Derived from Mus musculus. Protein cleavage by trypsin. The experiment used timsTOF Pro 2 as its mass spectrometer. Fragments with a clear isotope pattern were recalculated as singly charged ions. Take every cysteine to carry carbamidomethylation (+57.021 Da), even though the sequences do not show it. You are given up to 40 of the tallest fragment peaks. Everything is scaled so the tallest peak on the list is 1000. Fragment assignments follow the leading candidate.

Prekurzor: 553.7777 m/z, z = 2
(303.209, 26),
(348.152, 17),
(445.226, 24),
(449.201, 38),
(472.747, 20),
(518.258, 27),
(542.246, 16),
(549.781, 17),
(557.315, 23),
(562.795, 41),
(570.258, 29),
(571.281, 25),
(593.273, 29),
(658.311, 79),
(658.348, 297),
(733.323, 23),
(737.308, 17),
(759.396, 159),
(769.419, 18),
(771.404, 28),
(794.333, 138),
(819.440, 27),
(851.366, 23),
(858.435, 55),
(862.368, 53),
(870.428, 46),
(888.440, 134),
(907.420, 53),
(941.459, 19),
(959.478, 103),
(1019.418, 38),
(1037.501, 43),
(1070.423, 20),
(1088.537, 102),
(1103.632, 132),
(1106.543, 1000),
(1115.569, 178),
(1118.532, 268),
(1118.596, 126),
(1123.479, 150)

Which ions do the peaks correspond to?
303.209: y2 +KR | 658.348: y5 +PEE | 759.396: y6 +T | 888.440: y7 +E | 518.258: y8²⁺ +F | 348.152: b3 +AFE | 449.201: b4 +T | 870.428: y7-H2O | 1106.543: prec

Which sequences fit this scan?
1. AFETPEEKR: high